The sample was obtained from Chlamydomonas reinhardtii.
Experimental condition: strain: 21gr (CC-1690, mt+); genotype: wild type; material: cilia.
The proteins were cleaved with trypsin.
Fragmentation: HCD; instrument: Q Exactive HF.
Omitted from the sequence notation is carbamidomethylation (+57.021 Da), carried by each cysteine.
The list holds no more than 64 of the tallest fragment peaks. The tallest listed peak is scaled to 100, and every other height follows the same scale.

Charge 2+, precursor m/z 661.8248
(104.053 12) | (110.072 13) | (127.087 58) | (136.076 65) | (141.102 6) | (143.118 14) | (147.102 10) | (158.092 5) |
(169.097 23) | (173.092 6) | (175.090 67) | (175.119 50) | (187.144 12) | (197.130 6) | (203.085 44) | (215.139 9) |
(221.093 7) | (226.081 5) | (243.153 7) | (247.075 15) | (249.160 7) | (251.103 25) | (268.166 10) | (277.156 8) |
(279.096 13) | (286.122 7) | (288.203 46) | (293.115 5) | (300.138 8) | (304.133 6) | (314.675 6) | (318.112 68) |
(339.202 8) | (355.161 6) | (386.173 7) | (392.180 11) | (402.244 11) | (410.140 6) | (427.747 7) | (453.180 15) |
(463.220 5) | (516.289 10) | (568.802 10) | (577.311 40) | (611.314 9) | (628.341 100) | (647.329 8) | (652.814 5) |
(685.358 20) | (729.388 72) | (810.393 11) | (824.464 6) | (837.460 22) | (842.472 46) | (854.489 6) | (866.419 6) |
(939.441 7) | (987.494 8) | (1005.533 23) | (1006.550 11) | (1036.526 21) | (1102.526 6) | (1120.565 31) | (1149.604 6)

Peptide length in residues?
11 residues long.

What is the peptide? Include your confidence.
1) AMDYLTPEQVR (0.99)

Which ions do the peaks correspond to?
175.119 = y1, 402.244 = y3, 628.341 = y5, 314.675 = y5^2, 729.388 = y6, 842.472 = y7, 1005.533 = y8, 1120.565 = y9, 203.085 = b2, 318.112 = b3, 158.092 = y1-NH3, 611.314 = y5-NH3, 824.464 = y7-H2O, 175.090 = a2, 652.814 = precursor-H2O^2, 187.144 = internal-LT-CO, 197.130 = internal-LT-H2O, 215.139 = internal-LT, 247.075 = internal-MD, 249.160 = internal-YL-CO, 251.103 = internal-DY-CO, 277.156 = internal-YL, 279.096 = internal-DY, 355.161 = internal-PEQ, 392.180 = internal-DYL, 410.140 = internal-MDY, 104.053 = imm. M, 136.076 = imm. Y